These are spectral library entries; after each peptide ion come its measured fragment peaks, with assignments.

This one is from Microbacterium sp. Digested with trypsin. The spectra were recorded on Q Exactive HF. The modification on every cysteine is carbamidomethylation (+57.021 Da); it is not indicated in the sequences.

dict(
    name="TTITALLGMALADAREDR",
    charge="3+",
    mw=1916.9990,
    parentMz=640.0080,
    MZ=[141.066, 142.123, 143.117, 145.097, 155.081, 157.097, 157.134, 158.092, 159.077, 159.091, 173.092, 173.128, 175.107, 175.119, 185.092, 185.129, 185.165, 187.144, 189.069, 197.128, 199.180, 203.084, 203.103, 215.140, 226.155, 227.176, 241.155, 253.154, 260.107, 268.138, 268.165, 280.166, 284.196, 286.143, 286.176, 290.146, 298.176, 316.186, 339.167, 357.177, 369.214, 371.267, 373.190, 399.266, 417.234, 419.189, 434.236, 452.251, 456.285, 470.263, 472.214, 482.299, 539.322, 565.339, 602.792, 603.296, 628.320, 629.302, 635.366, 646.324, 659.329, 715.882, 744.329, 751.374, 751.891, 801.912, 802.416, 815.366, 858.456, 858.965, 915.442, 928.447, 999.499, 1000.509, 1028.525, 1030.457, 1143.549, 1144.534, 1187.543, 1204.573, 1429.717],
    intensity=[17, 7, 5, 7, 4, 35, 15, 5, 5, 4, 29, 11, 70, 100, 83, 15, 4, 38, 12, 27, 7, 5, 89, 29, 13, 4, 6, 5, 8, 4, 31, 5, 5, 6, 43, 65, 60, 6, 15, 13, 8, 5, 7, 10, 14, 6, 5, 21, 4, 14, 15, 6, 5, 6, 7, 13, 24, 11, 4, 27, 15, 5, 5, 4, 6, 6, 22, 21, 4, 7, 4, 12, 6, 7, 4, 12, 5, 7, 16, 12, 6],
    ann=["", "", "", "int TA-CO", "int TA-H2O", "", "int AL-CO", "y1-NH3", "", "", "int TA", "", "a2", "y1", "b2-H2O", "int AL", "", "int TI-CO", "int GM", "int TI-H2O", "int LL-CO", "int MA", "b2", "int TI", "", "int LL", "", "", "int GMA", "", "int ITA-H2O", "", "int LLG", "", "int ITA", "y2", "b3-H2O", "b3", "", "", "", "", "int LGMA", "", "b4", "y3", "", "", "", "b5-H2O", "int DARE", "", "", "", "y11²⁺", "", "y5-H2O", "y5-NH3", "", "y5", "y12²⁺", "y13²⁺", "y6-NH3", "", "", "y15²⁺", "", "y7-NH3", "y16²⁺", "y16²⁺ 13C", "", "y8-NH3", "y9-NH3", "", "", "", "", "", "y11-NH3", "y11", ""]
)
Chance of being right: 0.99

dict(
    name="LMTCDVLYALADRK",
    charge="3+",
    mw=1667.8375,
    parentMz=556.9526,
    MZ=[119.082, 120.081, 124.112, 129.102, 133.043, 136.076, 147.112, 157.133, 159.092, 169.133, 175.119, 185.128, 185.164, 198.087, 201.122, 204.133, 207.114, 213.159, 217.137, 229.118, 245.132, 262.084, 276.063, 286.104, 303.213, 317.217, 359.202, 375.130, 377.113, 418.235, 448.188, 474.267, 476.180, 489.277, 506.272, 545.302, 571.257, 602.361, 673.397, 702.299, 708.366, 750.370, 815.373, 836.462, 897.453, 949.540, 1048.609, 1163.647],
    intensity=[14, 30, 14, 20, 9, 46, 3, 8, 5, 100, 11, 5, 4, 5, 9, 4, 3, 3, 49, 5, 9, 5, 12, 3, 15, 3, 5, 5, 25, 4, 10, 4, 6, 19, 9, 3, 3, 23, 37, 3, 3, 14, 3, 43, 5, 23, 4, 11],
    ann=["", "", "", "y1-H2O", "imm. C(cam)", "imm. Y", "y1", "int AL-CO", "", "", "", "int AL", "int VL-CO", "", "", "", "", "int VL", "a2", "", "b2", "int TC", "int CD", "", "y2", "", "", "int CDV", "int TCD", "y3", "", "", "int TCDV", "y4", "", "", "", "y5", "y6", "b6-H2O", "", "", "b7-H2O", "y7", "", "y8", "y9", "y10"]
)
Chance of being right: 0.99

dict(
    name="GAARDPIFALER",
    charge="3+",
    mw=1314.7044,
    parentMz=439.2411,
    MZ=[101.071, 102.055, 104.053, 110.071, 115.087, 116.070, 120.081, 129.066, 129.102, 130.065, 143.117, 147.112, 159.092, 169.134, 175.119, 185.164, 191.118, 219.112, 287.132, 304.163, 399.790, 417.245, 457.250, 471.232, 488.281, 568.282, 614.323, 635.348, 653.372, 654.383, 665.339, 681.370],
    intensity=[16, 7, 4, 13, 14, 5, 100, 8, 30, 5, 11, 5, 13, 20, 48, 6, 14, 7, 5, 4, 4, 20, 5, 15, 25, 13, 6, 49, 15, 6, 5, 14],
    ann=["a2", "imm. E", "", "", "", "", "imm. F", "b2", "", "", "", "", "", "", "y1", "", "int FA-CO", "int FA", "y2-NH3", "y2", "", "y3", "", "b5", "y4", "b6", "", "y5", "a7", "", "", "b7"]
)
Chance of being right: 0.99

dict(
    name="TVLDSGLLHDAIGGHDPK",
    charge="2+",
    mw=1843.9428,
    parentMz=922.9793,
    MZ=[129.102, 130.086, 147.113, 173.129, 175.119, 201.123, 212.960, 226.156, 244.166, 253.092, 367.135, 573.289, 610.295, 658.384, 666.285, 794.411, 803.343, 909.449, 916.435, 1046.502, 1051.544, 1122.586, 1159.590, 1173.571, 1235.661, 1329.694, 1349.688, 1401.662, 1601.803, 1806.124],
    intensity=[21, 4, 16, 30, 4, 24, 4, 16, 100, 4, 5, 4, 4, 3, 4, 4, 10, 5, 4, 18, 9, 4, 10, 10, 6, 4, 3, 5, 32, 4],
    ann=["y1-H2O", "y1-NH3", "y1", "a2", "", "b2", "", "y2-H2O", "y2", "int HD", "int GGHD", "b6", "y6", "", "", "y8", "", "y9", "", "y10", "b10", "b11", "y11", "", "b12", "y13", "b14", "", "b16", ""]
)
Chance of being right: 0.99